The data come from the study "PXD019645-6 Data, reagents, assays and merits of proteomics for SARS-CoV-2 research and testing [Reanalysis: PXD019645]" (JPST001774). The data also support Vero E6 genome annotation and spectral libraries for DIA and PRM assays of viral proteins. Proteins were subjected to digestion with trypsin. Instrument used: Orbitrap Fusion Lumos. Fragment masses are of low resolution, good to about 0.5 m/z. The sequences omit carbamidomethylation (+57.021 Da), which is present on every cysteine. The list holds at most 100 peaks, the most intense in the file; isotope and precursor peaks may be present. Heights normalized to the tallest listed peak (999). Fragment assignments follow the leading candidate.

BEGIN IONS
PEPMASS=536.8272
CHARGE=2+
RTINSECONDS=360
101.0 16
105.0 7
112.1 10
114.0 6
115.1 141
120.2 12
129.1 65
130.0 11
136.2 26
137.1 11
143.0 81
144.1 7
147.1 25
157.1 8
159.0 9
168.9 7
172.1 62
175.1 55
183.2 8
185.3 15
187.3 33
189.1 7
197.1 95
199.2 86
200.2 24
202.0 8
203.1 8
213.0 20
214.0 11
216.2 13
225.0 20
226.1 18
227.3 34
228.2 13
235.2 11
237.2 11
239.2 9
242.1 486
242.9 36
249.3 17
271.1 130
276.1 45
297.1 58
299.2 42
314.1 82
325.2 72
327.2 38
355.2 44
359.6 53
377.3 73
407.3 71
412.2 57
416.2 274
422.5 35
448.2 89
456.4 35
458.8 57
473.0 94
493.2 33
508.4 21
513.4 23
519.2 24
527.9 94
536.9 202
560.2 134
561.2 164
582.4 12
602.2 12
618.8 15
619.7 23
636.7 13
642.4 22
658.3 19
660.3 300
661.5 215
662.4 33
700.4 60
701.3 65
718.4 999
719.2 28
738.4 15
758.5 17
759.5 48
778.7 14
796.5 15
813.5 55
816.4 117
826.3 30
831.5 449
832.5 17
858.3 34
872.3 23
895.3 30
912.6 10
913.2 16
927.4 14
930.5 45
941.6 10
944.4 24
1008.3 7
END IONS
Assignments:
175.1 y1
416.2 y3
560.2 y5
718.4 y7
831.5 y8
944.4 y9
508.4 y10^2
129.1 b2
242.1 b3
355.2 b4
412.2 b5
513.4 b6
700.4 y7-18
701.3 y7-17
813.5 y8-18
327.2 a4
473.0 y9^2 or y4
527.9 p-18^2
719.2 y7 M+1
832.5 y8 M+1
Candidate: GALLGTSGLKR
Confidence: 99%
Modifications: none
Elemental formula: C46H85N15O14
Monoisotopic mass: 1071.6400 Da
Precursor mass error: -0.2 ppm
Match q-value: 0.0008
Measured neutral mass: 1071.640 Da